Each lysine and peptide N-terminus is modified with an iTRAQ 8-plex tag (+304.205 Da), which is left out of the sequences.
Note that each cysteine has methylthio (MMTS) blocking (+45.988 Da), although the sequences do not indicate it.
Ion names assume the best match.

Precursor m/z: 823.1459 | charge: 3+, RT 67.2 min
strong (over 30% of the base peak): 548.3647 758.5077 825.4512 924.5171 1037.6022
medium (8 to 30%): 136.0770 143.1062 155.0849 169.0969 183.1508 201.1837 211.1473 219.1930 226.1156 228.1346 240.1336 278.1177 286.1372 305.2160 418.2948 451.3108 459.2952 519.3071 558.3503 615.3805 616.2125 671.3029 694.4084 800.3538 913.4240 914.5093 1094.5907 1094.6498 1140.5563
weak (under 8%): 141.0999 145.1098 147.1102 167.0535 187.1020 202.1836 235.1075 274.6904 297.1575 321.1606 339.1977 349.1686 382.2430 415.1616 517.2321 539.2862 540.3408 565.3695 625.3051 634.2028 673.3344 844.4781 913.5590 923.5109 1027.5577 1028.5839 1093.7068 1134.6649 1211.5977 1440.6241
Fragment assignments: 136.0770 immonium Y, 169.0969 internal-PA, 235.1075 internal-AY, 240.1336 internal-PAA, 274.6904 y2²⁺, 297.1575 internal-GPAA, 418.2948 b1, 451.3108 y1, 548.3647 y2, 565.3695 b2, 694.4084 b3, 758.5077 y4, 825.4512 b4, 924.5171 b5, 1037.6022 b6, 1134.6649 y7
Ranking: {"LFEMVLGPAAYNVPLPK": "very high, 99%"}
Modified residues: only the fixed ones
Elemental formula: C103[13C]14H187N25[15N]2O28S
Calculated mass: 2466.4170 Da
Error: -0.5 ppm
Bonds covered: 10 of 16
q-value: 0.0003
Protein's organism: Homo sapiens
Order taken from the database: G7-A10, Y11-V13, P14-L15

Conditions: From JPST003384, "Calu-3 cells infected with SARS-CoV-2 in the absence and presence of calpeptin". This one is from Homo sapiens. Recorded for this sample: strain: Calu-3; material: cells. Proteins were cut into peptides with trypsin. MS instrument: TripleTOF 5600.